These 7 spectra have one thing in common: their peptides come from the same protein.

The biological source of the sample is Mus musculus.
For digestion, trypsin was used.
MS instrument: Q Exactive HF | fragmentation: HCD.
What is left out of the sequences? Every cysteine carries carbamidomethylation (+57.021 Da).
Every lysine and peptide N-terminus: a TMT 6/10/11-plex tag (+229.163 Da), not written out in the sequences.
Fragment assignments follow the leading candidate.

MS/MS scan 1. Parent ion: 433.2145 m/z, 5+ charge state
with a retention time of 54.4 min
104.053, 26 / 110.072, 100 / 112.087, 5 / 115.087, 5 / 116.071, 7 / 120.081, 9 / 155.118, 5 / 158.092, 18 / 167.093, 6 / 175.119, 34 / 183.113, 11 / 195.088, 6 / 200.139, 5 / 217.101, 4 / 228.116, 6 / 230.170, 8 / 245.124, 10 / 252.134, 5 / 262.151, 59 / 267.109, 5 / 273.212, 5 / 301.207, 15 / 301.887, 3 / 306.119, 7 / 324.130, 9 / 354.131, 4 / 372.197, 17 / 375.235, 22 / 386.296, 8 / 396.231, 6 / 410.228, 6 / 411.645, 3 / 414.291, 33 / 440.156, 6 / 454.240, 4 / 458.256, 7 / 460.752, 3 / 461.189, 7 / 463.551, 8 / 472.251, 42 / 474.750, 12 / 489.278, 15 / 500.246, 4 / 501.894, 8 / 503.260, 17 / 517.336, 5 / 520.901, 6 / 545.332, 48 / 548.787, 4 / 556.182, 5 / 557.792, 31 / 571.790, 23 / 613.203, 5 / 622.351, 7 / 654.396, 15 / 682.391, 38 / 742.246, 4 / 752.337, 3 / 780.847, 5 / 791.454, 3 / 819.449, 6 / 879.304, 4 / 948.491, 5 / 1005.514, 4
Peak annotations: 175.119 -> y1 | 262.151 -> y2 | 375.235 -> y3 | 489.278 -> y4 | 301.207 -> b1 | 414.291 -> b2 | 545.332 -> b3 | 682.391 -> b4 | 819.449 -> b5 | 410.228 -> b5++ | 948.491 -> b6 | 474.750 -> b6++ | 1005.514 -> b7 | 503.260 -> b7++ | 571.790 -> b8++ | 463.551 -> b10+++ | 752.337 -> b11++ | 501.894 -> b11+++ | 780.847 -> b12++ | 520.901 -> b12+++ | 158.092 -> y1-NH3 | 245.124 -> y2-NH3 | 472.251 -> y4-NH3 | 273.212 -> a1 | 386.296 -> a2 | 517.336 -> a3 | 654.396 -> a4 | 791.454 -> a5 | 167.093 -> internal GH-CO | 195.088 -> internal GH | 267.109 -> internal HE | 306.119 -> internal HEG-H2O | 324.130 -> internal HEG | 461.189 -> internal HHEG | 104.053 -> imm. M | 110.072 -> imm. H | 112.087 -> imm. R-NH3 | 230.170 -> intact tag
Peptide matches:
1) AIMHHEGHMDDGLNLSR | very high, 99%

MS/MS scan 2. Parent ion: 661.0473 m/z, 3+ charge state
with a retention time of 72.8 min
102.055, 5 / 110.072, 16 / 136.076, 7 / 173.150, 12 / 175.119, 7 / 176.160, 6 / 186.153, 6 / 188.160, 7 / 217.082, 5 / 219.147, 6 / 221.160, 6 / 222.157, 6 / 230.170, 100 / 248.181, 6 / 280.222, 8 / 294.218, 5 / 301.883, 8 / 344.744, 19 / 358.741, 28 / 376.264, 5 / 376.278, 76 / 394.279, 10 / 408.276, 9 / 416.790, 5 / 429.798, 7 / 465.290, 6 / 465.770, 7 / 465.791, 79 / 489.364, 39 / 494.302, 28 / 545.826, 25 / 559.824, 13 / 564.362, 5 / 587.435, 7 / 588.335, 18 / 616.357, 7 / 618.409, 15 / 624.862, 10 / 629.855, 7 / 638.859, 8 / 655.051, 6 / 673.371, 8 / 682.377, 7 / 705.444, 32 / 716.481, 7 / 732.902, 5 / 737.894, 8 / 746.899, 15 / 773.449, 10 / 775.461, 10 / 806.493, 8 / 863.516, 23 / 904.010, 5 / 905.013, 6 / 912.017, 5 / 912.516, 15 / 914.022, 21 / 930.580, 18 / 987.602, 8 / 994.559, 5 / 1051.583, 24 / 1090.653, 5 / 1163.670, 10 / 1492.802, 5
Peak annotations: 376.278 -> y1 | 489.364 -> y2 | 618.409 -> y3 | 705.444 -> y4 | 806.493 -> y5 | 863.516 -> y6 | 994.559 -> y7 | 1051.583 -> y8 | 587.435 -> b1 | 294.218 -> b1++ | 716.481 -> b2 | 358.741 -> b2++ | 408.276 -> b3++ | 930.580 -> b4 | 465.791 -> b4++ | 987.602 -> b5 | 494.302 -> b5++ | 559.824 -> b6++ | 588.335 -> b7++ | 638.859 -> b8++ | 682.377 -> b9++ | 1492.802 -> b10 | 746.899 -> b10++ | 629.855 -> b8-H2O++ | 673.371 -> b9-H2O++ | 737.894 -> b10-H2O++ | 655.051 -> precursor-H2O+++ | 102.055 -> imm. E
Peptide matches:
1) KEVDGMGTSEIK | very high, 99%

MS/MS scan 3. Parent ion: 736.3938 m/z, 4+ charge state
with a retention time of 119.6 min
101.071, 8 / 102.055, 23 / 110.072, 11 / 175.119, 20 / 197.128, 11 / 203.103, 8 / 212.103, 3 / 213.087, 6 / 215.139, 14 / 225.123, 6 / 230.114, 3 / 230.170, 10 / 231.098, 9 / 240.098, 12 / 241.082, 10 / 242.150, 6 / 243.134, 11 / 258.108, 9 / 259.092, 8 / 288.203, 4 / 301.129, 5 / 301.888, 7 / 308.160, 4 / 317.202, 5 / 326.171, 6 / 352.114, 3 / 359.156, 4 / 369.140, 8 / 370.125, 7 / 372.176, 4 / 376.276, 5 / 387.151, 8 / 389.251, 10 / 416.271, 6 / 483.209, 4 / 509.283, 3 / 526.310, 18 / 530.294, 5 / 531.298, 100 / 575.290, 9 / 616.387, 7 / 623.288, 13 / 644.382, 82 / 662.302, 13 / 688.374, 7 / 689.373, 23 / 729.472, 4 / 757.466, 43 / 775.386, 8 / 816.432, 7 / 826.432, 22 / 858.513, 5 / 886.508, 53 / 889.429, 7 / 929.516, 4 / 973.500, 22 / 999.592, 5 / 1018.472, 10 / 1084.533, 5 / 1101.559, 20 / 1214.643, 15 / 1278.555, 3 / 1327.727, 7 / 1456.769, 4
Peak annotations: 175.119 -> y1 | 288.203 -> y2 | 389.251 -> y3 | 526.310 -> y4 | 689.373 -> y5 | 826.432 -> y6 | 973.500 -> y7 | 1101.559 -> y8 | 1214.643 -> y9 | 1327.727 -> y10 | 1456.769 -> y11 | 317.202 -> b1 | 416.271 -> b2 | 531.298 -> b3 | 644.382 -> b4 | 757.466 -> b5 | 886.508 -> b6 | 999.592 -> b7 | 509.283 -> y4-NH3 | 1084.533 -> y8-NH3 | 616.387 -> a4 | 729.472 -> a5 | 858.513 -> a6 | 197.128 -> internal LT-H2O | 203.103 -> internal TE-CO | 213.087 -> internal TE-H2O | 215.139 -> internal LT | 225.123 -> internal LE-H2O | 230.114 -> internal EQ-CO | 231.098 -> internal TE | 240.098 -> internal EQ-H2O | 241.082 -> internal EE-H2O | 242.150 -> internal LQ | 243.134 -> internal LE | 258.108 -> internal EQ | 259.092 -> internal EE | 301.129 -> internal HY | 359.156 -> internal TEQ | 369.140 -> internal EQE-H2O | 372.176 -> internal EEL | 387.151 -> internal EQE | 101.071 -> imm. Q | 102.055 -> imm. E | 110.072 -> imm. H | 230.170 -> intact tag
Peptide matches:
1) SVDILELTEQEELLQFHYHTLR | very high, 99%

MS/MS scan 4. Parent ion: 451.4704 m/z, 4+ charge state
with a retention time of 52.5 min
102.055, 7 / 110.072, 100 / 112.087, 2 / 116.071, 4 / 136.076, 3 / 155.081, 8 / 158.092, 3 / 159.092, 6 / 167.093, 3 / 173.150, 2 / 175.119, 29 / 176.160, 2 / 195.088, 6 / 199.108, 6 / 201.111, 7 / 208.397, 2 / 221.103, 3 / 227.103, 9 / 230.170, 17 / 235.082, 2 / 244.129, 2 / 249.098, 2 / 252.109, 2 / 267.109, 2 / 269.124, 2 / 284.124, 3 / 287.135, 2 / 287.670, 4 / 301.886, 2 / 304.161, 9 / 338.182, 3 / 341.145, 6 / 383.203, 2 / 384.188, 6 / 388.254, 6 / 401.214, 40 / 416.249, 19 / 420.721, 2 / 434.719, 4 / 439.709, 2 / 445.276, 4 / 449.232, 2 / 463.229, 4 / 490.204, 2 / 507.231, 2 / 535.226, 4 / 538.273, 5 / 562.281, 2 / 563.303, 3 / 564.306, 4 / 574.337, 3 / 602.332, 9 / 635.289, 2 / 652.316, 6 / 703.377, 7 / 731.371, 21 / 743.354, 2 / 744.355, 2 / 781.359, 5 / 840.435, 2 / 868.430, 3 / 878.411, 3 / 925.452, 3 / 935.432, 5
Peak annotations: 175.119 -> y1 | 304.161 -> y2 | 401.214 -> y3 | 201.111 -> y3++ | 538.273 -> y4 | 652.316 -> y5 | 781.359 -> y6 | 878.411 -> y7 | 439.709 -> y7++ | 935.432 -> y8 | 416.249 -> b1 | 602.332 -> b2 | 731.371 -> b3 | 868.430 -> b4 | 434.719 -> b4++ | 925.452 -> b5 | 463.229 -> b5++ | 158.092 -> y1-NH3 | 287.135 -> y2-NH3 | 383.203 -> y3-H2O | 384.188 -> y3-NH3 | 635.289 -> y5-NH3 | 388.254 -> a1 | 574.337 -> a2 | 703.377 -> a3 | 840.435 -> a4 | 155.081 -> internal GP | 167.093 -> internal HG-CO | 195.088 -> internal HG | 199.108 -> internal PE-CO | 227.103 -> internal PE | 249.098 -> internal EH-H2O | 252.109 -> internal NH | 267.109 -> internal EH | 284.124 -> internal GPE | 341.145 -> internal PEN | 102.055 -> imm. E | 110.072 -> imm. H | 112.087 -> imm. R-NH3 | 159.092 -> imm. W | 230.170 -> intact tag
Peptide matches:
1) WWEHGPENHPER | very high, 99%

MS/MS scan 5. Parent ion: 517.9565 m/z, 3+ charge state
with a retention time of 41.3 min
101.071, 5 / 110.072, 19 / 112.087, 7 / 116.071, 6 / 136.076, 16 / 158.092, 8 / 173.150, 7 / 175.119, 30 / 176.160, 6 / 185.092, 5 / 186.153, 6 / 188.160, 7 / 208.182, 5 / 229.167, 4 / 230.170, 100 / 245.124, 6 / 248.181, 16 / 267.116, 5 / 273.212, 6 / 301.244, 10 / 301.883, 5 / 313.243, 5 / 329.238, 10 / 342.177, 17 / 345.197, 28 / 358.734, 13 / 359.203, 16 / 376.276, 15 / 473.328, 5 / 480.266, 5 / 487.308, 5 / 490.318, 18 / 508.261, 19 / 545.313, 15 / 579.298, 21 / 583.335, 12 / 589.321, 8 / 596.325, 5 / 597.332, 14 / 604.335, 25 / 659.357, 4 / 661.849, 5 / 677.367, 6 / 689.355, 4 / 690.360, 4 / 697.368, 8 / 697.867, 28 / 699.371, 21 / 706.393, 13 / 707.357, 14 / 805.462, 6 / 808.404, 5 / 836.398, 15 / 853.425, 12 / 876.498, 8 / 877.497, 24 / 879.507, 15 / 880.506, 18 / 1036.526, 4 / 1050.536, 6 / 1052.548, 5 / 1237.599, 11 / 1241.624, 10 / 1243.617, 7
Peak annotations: 175.119 -> y1 | 359.203 -> y3 | 358.734 -> y4++ | 604.335 -> y8++ | 345.197 -> b1 | 508.261 -> b2 | 579.298 -> b3 | 707.357 -> b4 | 836.398 -> b5 | 597.332 -> b6++ | 158.092 -> y1-NH3 | 245.124 -> y2-NH3 | 342.177 -> y3-NH3 | 480.266 -> a2 | 808.404 -> a5 | 101.071 -> imm. Q | 112.087 -> imm. R-NH3 | 136.076 -> imm. Y | 230.170 -> intact tag
Peptide matches:
1) DYAQEKPSR | very high, 99%

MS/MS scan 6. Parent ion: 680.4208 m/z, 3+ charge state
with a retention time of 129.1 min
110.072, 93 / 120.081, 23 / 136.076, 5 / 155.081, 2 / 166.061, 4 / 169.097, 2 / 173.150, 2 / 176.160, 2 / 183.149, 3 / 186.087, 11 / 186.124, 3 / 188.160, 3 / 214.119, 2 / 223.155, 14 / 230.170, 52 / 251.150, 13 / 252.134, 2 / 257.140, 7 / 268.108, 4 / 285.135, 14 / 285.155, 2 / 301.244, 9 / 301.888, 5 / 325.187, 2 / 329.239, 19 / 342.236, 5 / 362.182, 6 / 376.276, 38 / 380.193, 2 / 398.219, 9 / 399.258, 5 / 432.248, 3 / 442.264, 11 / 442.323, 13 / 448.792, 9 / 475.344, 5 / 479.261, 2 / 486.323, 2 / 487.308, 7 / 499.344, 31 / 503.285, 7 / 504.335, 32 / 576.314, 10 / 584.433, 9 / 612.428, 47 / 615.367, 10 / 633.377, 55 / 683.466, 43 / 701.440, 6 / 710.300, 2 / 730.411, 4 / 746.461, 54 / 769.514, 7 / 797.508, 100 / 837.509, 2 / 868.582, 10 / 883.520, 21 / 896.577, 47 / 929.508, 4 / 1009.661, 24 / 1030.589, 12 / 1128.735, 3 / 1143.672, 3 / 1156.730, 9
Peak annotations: 376.276 -> y1 | 504.335 -> y2 | 633.377 -> y3 | 746.461 -> y4 | 883.520 -> y5 | 442.264 -> y5++ | 1030.589 -> y6 | 1143.672 -> y7 | 329.239 -> b1 | 442.323 -> b2 | 499.344 -> b3 | 612.428 -> b4 | 683.466 -> b5 | 797.508 -> b6 | 896.577 -> b7 | 1009.661 -> b8 | 1156.730 -> b9 | 486.323 -> y2-H2O | 487.308 -> y2-NH3 | 615.367 -> y3-H2O | 301.244 -> a1 | 584.433 -> a4 | 769.514 -> a6 | 868.582 -> a7 | 1128.735 -> a9 | 186.087 -> internal AN | 186.124 -> internal NV-CO | 214.119 -> internal NV | 223.155 -> internal HL-CO | 251.150 -> internal HL | 257.140 -> internal FH-CO | 285.135 -> internal FH | 285.155 -> internal ANV | 362.182 -> internal HLE-H2O | 380.193 -> internal HLE | 398.219 -> internal LFH | 110.072 -> imm. H | 120.081 -> imm. F | 230.170 -> intact tag
Peptide matches:
1) VLGIANVLFHLEQK | very high, 99%

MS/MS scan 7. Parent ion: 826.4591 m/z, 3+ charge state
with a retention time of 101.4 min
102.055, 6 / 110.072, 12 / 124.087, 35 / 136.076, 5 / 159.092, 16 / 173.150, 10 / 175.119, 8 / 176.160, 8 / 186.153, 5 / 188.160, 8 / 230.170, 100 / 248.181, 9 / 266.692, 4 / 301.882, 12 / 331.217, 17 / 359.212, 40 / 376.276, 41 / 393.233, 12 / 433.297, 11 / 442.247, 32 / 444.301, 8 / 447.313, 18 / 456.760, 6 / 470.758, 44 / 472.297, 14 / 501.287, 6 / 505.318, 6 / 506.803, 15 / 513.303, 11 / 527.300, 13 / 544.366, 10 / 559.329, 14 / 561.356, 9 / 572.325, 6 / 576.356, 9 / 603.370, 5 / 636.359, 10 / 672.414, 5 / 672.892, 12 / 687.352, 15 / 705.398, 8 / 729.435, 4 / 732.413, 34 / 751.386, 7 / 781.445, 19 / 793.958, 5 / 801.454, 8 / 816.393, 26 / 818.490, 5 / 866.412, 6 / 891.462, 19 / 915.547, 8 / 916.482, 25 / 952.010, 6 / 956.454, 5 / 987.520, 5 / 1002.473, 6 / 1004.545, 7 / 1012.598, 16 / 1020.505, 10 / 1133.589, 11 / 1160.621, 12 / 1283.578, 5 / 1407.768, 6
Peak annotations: 376.276 -> y1 | 447.313 -> y2 | 576.356 -> y3 | 705.398 -> y4 | 891.462 -> y6 | 1020.505 -> y7 | 1133.589 -> y8 | 781.445 -> y10++ | 359.212 -> b1 | 472.297 -> b2 | 559.329 -> b3 | 672.414 -> b4 | 801.454 -> b5 | 916.482 -> b6 | 987.520 -> b7 | 672.892 -> b8++ | 729.435 -> b9++ | 793.958 -> b10++ | 331.217 -> a1 | 444.301 -> a2 | 102.055 -> imm. E | 230.170 -> intact tag
Peptide matches:
1) EISIEDAKLEGEEEAK | very high, 99%

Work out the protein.
Ryanodine receptor 2 (Ryr2, E9Q401).